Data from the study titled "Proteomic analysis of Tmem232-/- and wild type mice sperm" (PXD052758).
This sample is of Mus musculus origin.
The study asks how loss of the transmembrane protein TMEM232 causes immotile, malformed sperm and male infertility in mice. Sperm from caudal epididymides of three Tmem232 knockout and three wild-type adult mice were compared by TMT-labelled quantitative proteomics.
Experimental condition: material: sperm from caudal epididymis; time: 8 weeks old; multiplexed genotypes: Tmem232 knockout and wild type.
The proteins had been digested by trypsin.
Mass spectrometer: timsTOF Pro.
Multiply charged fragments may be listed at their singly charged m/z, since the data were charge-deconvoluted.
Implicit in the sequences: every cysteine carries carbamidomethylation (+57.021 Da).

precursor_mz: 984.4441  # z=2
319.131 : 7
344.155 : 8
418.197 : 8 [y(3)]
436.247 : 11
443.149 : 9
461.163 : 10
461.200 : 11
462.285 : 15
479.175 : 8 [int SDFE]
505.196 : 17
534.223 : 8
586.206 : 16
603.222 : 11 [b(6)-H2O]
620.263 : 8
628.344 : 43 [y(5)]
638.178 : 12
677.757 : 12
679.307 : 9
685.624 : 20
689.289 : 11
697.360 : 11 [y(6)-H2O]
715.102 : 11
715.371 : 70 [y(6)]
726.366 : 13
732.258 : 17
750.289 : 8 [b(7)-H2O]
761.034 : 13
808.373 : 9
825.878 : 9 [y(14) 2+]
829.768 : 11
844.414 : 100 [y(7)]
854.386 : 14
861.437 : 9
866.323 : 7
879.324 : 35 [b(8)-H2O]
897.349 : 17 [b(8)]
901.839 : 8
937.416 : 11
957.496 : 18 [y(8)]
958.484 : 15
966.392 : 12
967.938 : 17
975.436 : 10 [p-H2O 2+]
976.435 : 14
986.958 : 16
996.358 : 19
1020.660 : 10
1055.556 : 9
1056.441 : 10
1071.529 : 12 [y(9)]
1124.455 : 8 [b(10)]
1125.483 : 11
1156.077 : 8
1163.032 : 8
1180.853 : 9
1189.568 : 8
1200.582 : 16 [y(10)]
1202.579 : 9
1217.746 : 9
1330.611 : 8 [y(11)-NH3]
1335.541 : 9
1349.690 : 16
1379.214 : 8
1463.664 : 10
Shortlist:
  STETSDFENIESPLNER (99%)
Modifications: none; Elemental formula: C81H126N22O35; Monoisotopic mass: 1966.8756 Da; Mass error: -1.0 ppm; Share of listed intensity explained: 42%; Cleavages seen: 8 of 16; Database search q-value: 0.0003; Taxon: Mus musculus